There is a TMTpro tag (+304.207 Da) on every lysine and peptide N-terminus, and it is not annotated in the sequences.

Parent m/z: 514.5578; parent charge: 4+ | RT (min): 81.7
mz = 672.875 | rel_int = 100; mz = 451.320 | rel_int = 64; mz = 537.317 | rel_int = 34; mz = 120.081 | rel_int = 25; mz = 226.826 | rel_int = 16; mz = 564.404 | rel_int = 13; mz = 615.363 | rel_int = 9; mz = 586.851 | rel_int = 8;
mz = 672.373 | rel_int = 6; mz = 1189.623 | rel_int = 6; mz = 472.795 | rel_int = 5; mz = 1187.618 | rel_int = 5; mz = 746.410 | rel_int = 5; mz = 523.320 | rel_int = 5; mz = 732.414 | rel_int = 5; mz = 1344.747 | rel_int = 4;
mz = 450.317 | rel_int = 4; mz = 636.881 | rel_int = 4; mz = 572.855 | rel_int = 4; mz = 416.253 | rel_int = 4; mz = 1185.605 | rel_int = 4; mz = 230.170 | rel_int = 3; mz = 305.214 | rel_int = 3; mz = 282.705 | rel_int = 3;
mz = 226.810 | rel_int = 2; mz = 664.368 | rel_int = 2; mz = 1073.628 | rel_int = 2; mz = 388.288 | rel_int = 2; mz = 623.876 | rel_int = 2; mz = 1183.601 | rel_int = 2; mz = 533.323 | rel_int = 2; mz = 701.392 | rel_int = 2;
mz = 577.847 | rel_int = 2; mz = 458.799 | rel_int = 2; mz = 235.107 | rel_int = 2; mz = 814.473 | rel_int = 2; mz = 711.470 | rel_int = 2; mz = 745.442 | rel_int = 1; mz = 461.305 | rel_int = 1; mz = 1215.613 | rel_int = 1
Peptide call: REQLLEVGDFLK
Probability correct: 99%
Other contenders: nothing close
PTMs: only the fixed ones
Elemental formula: C81[13C]14H157N19[15N]4O26
Calculated mass: 2054.2021 Da
Matched intensity: 78%
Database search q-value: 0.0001
Precursor neutral mass: 2054.202 Da
Marked peaks:
Imm-F 120.081
y2++ 282.705
intact tag 305.214
b4++ 416.253
y1 451.320
b5++ 472.795
b6++ 537.317
y2 564.404
b7-H2O++ 577.847
b7++ 586.851
b8++ 615.363
b9-NH3++ 664.368
b9++ 672.875
b3-NH3 701.392
y3 711.470
b10++ 746.410
b4-NH3 814.473
b6 1073.628
b9 1344.747

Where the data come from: Proteolysis was carried out with trypsin. Data were collected on Orbitrap Fusion Lumos.